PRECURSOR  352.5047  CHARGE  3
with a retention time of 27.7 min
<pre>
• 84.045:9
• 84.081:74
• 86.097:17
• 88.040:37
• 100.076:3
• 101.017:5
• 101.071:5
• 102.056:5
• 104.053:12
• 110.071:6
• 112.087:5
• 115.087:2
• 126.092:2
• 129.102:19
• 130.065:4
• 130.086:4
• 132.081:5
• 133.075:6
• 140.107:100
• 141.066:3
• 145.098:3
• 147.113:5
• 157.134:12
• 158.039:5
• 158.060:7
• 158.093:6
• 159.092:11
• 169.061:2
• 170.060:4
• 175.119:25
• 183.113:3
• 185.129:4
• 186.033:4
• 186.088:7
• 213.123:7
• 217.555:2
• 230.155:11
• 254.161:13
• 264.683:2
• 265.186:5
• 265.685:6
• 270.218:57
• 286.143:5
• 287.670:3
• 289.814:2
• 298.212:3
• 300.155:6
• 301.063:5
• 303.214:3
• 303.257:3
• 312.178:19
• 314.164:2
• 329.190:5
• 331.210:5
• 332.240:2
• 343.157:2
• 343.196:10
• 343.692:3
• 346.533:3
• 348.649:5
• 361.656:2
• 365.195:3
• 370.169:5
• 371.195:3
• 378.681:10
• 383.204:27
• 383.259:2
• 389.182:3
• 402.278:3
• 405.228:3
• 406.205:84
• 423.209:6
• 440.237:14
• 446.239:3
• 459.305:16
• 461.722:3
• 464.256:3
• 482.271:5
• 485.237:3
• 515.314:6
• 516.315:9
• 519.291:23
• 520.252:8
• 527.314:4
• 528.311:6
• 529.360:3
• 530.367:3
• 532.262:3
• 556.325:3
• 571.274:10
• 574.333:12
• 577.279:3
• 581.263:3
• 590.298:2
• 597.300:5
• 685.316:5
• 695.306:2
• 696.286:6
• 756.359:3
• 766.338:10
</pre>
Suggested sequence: DK(+56.03)ANMQHR
ID confidence: 90%
PTMs: propionylation on K2
Backbone bonds with an ion: 7 of 7
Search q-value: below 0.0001
Precursor neutral mass: 1054.492 Da
Stretches of unproven order: none
Peak identities:
| m/z | ion |
|---|---|
| 84.05 | immonium Q-NH3 |
| 88.04 | a1 |
| 101.07 | immonium Q |
| 104.05 | immonium M |
| 110.07 | immonium H |
| 112.09 | immonium R-NH3 |
| 158.09 | y1-NH3 |
| 175.12 | y1 |
| 286.14 | y4²⁺ |
| 300.16 | b2 |
| 312.18 | y2 |
| 314.16 | y7³⁺ |
| 343.16 | y5²⁺ |
| 343.20 | a3 |
| 370.17 | y6-NH3²⁺ |
| 371.20 | b3 |
| 378.68 | y6²⁺ |
| 423.21 | y3-NH3 |
| 440.24 | y3 |
| 485.24 | b4 |
| 571.27 | y4 |
| 685.32 | y5 |
| 756.36 | y6 |

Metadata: Organism: Homo sapiens. Sample conditions: strain: U2OS; material: cells (histone gel bands from total extract). Digested with trypsin. Fragmentation: HCD; instrument: Q Exactive HF.